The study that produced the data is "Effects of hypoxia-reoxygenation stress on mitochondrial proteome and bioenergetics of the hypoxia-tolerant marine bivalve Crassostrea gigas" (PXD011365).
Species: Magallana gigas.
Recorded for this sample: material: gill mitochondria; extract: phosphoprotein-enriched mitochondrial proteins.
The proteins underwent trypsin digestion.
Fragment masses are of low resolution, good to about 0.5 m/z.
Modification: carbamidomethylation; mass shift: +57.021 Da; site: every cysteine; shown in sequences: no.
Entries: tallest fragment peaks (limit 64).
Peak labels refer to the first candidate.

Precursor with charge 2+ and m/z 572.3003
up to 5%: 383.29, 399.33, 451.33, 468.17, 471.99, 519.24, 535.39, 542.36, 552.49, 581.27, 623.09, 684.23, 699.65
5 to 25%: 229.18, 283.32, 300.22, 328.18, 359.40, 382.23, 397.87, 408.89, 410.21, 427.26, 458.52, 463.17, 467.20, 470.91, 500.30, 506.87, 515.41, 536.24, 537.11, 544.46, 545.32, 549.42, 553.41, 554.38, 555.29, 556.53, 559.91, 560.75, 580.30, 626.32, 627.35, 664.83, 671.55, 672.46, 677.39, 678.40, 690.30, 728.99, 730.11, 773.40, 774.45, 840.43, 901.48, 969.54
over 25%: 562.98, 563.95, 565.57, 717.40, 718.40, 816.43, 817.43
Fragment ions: [(467.20, "y(3) +YER"), (580.30, "y(4) +L"), (717.40, "y(5) +H"), (359.40, "y(5)^2"), (816.43, "y(6) +V"), (408.89, "y(6)^2"), (458.52, "y(7)^2 +V"), (515.41, "y(8)^2 +N"), (229.18, "b(3) +GGN"), (328.18, "b(4) +V"), (427.26, "b(5) +V"), (677.39, "b(7) +HL"), (840.43, "b(8) +Y"), (969.54, "b(9) +E"), (410.21, "b(5)-NH3"), (300.22, "a(4)"), (562.98, "parent-H2O^2"), (468.17, "y(3) iso1"), (581.27, "y(4) iso1"), (678.40, "b(7) iso1"), (718.40, "y(5) iso1"), (817.43, "y(6) iso1")]
Best candidate: GGNVVHLYER, probability 0.99
Theoretical neutral mass: 1142.5833 Da | Backbone bonds with an ion: 8 of 9 | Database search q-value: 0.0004 | Precursor neutral mass: 1142.586 Da